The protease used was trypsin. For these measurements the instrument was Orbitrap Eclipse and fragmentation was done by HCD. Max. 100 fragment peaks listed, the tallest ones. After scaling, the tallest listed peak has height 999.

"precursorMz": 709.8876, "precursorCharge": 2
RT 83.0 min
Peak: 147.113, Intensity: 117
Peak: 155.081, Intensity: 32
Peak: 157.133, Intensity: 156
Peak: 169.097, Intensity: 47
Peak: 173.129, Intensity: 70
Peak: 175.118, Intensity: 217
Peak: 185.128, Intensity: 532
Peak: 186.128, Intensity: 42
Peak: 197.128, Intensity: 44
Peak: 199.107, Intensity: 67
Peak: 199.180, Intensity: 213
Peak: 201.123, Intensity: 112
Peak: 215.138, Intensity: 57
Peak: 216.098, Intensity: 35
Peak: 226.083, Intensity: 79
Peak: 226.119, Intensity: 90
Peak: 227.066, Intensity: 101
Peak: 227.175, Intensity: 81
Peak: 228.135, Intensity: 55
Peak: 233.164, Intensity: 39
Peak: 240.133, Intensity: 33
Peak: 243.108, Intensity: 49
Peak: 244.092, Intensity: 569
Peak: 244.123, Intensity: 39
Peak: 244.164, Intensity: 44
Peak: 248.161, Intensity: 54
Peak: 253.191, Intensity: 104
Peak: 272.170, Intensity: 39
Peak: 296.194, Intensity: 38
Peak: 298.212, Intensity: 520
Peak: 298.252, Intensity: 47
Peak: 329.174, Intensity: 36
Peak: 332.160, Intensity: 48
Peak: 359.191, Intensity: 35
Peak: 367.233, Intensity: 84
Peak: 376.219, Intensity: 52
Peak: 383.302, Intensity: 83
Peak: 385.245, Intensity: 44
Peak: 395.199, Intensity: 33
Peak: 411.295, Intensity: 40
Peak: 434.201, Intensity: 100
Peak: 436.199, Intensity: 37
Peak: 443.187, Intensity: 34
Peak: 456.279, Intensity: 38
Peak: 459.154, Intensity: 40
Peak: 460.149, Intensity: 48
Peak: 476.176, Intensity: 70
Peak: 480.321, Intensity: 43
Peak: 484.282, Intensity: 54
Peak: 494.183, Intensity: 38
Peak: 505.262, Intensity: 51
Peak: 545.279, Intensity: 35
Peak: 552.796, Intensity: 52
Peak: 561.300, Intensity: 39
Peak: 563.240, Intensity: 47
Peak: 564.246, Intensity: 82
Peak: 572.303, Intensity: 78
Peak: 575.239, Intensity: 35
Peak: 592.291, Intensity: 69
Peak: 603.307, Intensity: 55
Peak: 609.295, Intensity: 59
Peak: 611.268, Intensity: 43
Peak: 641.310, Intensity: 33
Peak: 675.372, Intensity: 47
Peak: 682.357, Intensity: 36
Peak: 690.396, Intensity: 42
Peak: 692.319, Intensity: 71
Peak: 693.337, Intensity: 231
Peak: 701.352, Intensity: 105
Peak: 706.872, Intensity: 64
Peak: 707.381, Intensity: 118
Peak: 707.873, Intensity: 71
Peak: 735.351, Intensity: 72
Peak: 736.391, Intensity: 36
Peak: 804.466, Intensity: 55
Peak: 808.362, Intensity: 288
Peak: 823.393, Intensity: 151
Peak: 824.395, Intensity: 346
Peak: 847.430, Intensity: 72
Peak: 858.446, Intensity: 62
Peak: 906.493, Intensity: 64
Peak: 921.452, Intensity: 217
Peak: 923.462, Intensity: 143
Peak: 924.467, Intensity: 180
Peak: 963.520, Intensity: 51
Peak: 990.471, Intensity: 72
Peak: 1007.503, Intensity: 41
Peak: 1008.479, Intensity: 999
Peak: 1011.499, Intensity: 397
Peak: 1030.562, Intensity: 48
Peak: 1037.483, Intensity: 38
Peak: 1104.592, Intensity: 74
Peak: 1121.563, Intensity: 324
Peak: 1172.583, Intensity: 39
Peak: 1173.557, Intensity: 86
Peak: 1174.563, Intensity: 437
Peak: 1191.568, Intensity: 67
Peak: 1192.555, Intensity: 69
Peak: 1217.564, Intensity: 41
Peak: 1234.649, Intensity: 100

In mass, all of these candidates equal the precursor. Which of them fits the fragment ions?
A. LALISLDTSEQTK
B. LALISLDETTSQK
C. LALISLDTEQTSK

Option A, LALISLDTSEQTK.

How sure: 0.99
Explained peaks:
1008.48: y9
185.13: b2
298.21: b3
1121.56: y10
808.36: y7
693.34: y6
921.45: y8
157.13: a2
147.11: y1
1234.65: y11
383.30: a4
990.47: y9-H2O
592.29: y5
248.16: y2
376.22: y3
505.26: y4
385.25: internal-ALIS
480.32: b5-H2O
411.30: b4
359.19: y3-NH3